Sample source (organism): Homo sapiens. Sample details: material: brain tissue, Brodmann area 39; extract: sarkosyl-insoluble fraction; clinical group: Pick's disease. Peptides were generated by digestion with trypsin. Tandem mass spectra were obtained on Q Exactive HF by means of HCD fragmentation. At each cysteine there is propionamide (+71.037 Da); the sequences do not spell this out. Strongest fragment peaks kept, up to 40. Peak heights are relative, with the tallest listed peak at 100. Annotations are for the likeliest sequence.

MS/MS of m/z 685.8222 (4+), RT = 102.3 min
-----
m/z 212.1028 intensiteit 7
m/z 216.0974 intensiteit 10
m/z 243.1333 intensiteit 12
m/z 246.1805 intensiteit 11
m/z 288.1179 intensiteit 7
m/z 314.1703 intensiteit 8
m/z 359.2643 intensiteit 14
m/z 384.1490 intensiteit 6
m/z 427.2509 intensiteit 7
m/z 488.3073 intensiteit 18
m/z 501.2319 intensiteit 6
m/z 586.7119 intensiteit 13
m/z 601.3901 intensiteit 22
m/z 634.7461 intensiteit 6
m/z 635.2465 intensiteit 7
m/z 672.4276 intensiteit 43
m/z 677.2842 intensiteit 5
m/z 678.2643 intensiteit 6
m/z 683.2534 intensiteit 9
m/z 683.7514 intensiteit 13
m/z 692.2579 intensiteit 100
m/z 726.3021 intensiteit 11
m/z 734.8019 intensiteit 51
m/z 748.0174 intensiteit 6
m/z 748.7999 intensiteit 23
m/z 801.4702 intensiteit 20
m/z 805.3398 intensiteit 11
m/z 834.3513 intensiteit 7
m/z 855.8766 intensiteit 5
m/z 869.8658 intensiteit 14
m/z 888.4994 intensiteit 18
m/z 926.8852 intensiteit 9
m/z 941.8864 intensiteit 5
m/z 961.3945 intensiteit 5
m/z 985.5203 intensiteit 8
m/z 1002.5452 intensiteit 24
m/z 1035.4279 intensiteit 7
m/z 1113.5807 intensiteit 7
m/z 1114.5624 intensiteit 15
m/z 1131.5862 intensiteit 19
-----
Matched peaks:
ion	m/z
y2	246.1805
b3	288.1179
int. EAL	314.1703
y3	359.2643
b4-H2O	384.1490
int. ALEL	427.2509
y4	488.3073
b5	501.2319
y5	601.3901
y6	672.4276
y7	801.4702
y8	888.4994
y9-NH3	985.5203
y9	1002.5452
y10-H2O	1113.5807
y10-NH3	1114.5624
y10	1131.5862
Proposed sequence: DATNVGDEGGFAPNILENSEALELVK with a calcium ion in place of two protons (+37.947 Da) (unlocalised)
Assignment confidence: tentative, 40%
Alternatives: something else, tentative, 60%
Observed mass: 2739.260 Da